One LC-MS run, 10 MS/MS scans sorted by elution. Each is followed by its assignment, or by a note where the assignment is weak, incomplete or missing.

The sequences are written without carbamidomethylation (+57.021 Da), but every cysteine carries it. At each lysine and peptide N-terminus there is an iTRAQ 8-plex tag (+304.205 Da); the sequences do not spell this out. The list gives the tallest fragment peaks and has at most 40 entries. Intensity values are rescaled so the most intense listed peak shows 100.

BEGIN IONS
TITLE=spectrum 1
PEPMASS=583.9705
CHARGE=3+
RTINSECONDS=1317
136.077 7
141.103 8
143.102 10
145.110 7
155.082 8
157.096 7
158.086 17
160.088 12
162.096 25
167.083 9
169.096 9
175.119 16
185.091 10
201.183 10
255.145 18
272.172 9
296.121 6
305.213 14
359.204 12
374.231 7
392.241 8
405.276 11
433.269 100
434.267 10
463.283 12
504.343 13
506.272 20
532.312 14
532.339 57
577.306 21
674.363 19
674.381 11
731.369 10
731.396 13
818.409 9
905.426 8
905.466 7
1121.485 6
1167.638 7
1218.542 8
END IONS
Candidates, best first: {"QVPSESSGPAFSPR": "secure"}
Share of listed intensity explained: 63%
Species: Felis catus
Labelled peaks:
ion	m/z
y1	175.119
y2	272.172
y3	359.204
y4	506.272
y5	577.306
y6	674.363
y8	818.409
b1	433.269
b2	532.339
y2-17	255.145
a1	405.276
a2	504.343
internal-PA-28	141.103
internal-GP	155.082
internal-PS-28	157.096
internal-PS-18	167.083
internal-PA	169.096
internal-PS	185.091
whole tag	305.213

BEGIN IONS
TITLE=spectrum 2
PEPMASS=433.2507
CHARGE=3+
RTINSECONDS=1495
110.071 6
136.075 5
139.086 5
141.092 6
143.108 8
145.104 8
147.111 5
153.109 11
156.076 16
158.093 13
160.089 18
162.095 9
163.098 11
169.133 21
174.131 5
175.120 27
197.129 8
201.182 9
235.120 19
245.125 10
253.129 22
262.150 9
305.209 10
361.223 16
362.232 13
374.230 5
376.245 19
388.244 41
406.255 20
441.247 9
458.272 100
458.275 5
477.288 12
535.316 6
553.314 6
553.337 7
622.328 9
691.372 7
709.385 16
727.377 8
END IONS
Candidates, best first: {"TFSSIPVSR": "secure"}
Share of listed intensity explained: 46%
Species: Felis catus
Labelled peaks:
ion	m/z
y1	175.120
y2	262.150
y3	361.223
y4	458.272
b1	406.255
b2	553.337
y1-17	158.093
y2-17	245.125
y4-17	441.247
b2-18	535.316
b4-18	709.385
internal-PV-28	169.133
internal-PV	197.129

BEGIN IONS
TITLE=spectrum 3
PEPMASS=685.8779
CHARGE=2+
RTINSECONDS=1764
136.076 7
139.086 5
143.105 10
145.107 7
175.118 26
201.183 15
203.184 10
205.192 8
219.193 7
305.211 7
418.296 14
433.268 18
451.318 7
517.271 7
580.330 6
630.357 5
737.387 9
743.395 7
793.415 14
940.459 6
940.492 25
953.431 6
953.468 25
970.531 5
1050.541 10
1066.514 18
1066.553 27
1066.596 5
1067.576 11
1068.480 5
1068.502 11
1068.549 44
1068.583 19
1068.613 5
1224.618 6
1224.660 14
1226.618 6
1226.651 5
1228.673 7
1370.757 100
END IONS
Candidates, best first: {"LSESQLSFR": "probable"}
Share of listed intensity explained: 33%
Species: Felis catus
Labelled peaks:
ion	m/z
y1	175.118
y6	737.387
y8	953.468
b1	418.296
p	1370.757
whole tag	305.211

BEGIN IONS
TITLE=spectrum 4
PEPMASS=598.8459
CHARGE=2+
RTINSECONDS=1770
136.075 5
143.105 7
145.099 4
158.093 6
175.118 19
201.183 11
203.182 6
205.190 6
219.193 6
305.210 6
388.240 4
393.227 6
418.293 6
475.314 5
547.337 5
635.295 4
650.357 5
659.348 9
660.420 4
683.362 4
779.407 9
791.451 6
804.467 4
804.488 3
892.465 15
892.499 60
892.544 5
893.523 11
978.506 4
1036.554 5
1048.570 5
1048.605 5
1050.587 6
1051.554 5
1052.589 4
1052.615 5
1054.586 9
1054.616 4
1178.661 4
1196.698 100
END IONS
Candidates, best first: {"TGLVEFAR": "favoured"}
Labelled peaks:
ion	m/z
y1	175.118
y3	393.227
y7	791.451
b5	804.467
y1-17	158.093
p	1196.698

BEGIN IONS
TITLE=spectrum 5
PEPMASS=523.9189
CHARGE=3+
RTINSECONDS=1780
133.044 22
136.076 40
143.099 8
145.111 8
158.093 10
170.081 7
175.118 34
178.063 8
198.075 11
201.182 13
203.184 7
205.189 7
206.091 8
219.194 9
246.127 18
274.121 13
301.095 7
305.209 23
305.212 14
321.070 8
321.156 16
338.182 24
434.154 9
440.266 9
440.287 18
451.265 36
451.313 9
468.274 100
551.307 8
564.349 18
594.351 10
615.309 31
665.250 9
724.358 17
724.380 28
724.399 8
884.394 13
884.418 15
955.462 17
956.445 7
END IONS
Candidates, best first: {"YM[Oxidation]ACCLLYR": "secure"}
Share of listed intensity explained: 64%
Labelled peaks:
ion	m/z
y1	175.118
y2	338.182
y3	451.265
y4	564.349
y5	724.380
y6	884.418
b1	468.274
b2	615.309
y1-17	158.093
y2-17	321.156
internal-CL-28	246.127
internal-CL	274.121
internal-CC	321.070
internal-CCL	434.154
imm. C(cam)	133.044
imm. Y	136.076
whole tag	305.212

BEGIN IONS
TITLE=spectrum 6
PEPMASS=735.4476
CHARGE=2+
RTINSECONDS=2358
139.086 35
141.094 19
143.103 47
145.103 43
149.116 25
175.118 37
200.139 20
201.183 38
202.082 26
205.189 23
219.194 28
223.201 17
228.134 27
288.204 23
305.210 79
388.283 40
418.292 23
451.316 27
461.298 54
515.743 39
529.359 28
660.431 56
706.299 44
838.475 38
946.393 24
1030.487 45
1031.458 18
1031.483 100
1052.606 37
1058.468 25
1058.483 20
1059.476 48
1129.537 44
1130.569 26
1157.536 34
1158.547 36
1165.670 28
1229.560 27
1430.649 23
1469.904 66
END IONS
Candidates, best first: {"ITLPAGPDILR": "probable"}
Share of listed intensity explained: 21%
Species: Felis catus
Labelled peaks:
ion	m/z
y1	175.118
y2	288.204
y8	838.475
y10	1052.606
b1	418.292
p	1469.904
whole tag	305.210

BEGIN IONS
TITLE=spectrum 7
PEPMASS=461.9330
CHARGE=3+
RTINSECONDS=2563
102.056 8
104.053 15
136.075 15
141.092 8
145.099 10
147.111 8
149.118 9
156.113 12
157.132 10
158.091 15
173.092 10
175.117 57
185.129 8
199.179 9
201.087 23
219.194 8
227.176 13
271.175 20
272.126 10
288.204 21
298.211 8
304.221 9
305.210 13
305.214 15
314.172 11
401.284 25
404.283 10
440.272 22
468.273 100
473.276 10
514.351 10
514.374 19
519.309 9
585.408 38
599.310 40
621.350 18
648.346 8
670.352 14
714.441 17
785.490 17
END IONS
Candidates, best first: {"YMAEALLLR": "secure"}
Share of listed intensity explained: 74%
Species: Felis catus
Labelled peaks:
ion	m/z
y1	175.117
y2	288.204
y3	401.284
y4	514.374
y5	585.408
y6	714.441
y7	785.490
b1	468.273
b2	599.310
b3	670.352
y1-17	158.091
y2-17	271.175
internal-AL-28	157.132
internal-AE-28	173.092
internal-AL	185.129
internal-LL-28	199.179
internal-AE	201.087
internal-LL	227.176
internal-ALL	298.211
internal-EAL	314.172
imm. M	104.053
imm. Y	136.075
whole tag	305.210

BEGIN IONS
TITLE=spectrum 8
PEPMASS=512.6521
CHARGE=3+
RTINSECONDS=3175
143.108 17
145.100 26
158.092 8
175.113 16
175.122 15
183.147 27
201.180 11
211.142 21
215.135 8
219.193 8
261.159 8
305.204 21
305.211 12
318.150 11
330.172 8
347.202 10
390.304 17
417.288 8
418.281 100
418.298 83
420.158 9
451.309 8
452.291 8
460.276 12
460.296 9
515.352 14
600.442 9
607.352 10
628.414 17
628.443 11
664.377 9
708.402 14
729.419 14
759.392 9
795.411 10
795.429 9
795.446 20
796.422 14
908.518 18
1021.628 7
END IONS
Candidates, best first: {"IPILSTFLTAR": "secure"}
Share of listed intensity explained: 37%
Species: Felis catus
Labelled peaks:
ion	m/z
y1	175.122
y3	347.202
y4	460.296
y5	607.352
y6	708.402
y7	795.429
y8	908.518
b1	418.298
b2	515.352
b3	628.443
y1-17	158.092
y3-17	330.172
a1	390.304
a3	600.442
whole tag	305.211

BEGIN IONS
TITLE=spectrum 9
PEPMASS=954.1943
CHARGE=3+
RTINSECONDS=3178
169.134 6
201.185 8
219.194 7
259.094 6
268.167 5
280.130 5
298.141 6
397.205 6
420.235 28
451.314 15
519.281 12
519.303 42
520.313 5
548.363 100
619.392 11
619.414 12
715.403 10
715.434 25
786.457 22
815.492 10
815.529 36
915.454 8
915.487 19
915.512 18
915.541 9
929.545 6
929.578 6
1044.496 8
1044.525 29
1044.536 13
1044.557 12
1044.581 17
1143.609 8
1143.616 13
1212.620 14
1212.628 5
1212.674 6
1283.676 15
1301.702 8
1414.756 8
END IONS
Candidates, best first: {"DVPVAEEVSALFAGELNPVAPK": "secure"}
Share of listed intensity explained: 66%
Species: Felis catus
Labelled peaks:
ion	m/z
y1	451.314
y2	548.363
y3	619.414
y5	815.529
y6	929.578
b1	420.235
b2	519.303
b4	715.434
b5	786.457
b6	915.512
b7	1044.557
b8	1143.616
b10	1301.702
b11	1414.756
y11-17^2	715.403
y21-17^2	1212.674
b9-18	1212.628
b10-18	1283.676
internal-EE	259.094
internal-PVA	268.167
internal-PVAE	397.205

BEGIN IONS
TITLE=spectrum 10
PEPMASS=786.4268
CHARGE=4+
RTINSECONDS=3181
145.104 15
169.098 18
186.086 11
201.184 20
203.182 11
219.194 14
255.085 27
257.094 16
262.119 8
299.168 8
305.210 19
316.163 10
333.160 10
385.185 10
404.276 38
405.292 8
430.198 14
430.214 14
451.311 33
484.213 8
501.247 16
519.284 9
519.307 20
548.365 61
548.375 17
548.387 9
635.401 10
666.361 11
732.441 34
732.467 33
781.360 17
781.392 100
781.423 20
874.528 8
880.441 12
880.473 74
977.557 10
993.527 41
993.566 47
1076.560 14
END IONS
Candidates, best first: {"VDFDVLPAFNALGQLNFGSTPSPK": "probable"}
Share of listed intensity explained: 53%
Species: Felis catus
Labelled peaks:
ion	m/z
y1	451.311
y2	548.375
y3	635.401
y4	732.467
y7	977.557
b1	404.276
b2	519.307
b4	781.392
b5	880.473
b6	993.566
internal-PA	169.098
internal-NA	186.086
internal-FN	262.119
internal-PAF	316.163
internal-PAFNA	501.247
whole tag	305.210

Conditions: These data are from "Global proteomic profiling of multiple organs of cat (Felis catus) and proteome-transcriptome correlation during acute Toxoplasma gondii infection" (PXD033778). The sample analysed here came from Felis catus. Cats were orally infected with Toxoplasma gondii PRU cysts or given PBS, and six organs were harvested on day 7 post-infection. iTRAQ 8-plex proteomics compared infected and control cats in each organ. The digestion used trypsin. Acquisition was done on TripleTOF 5600.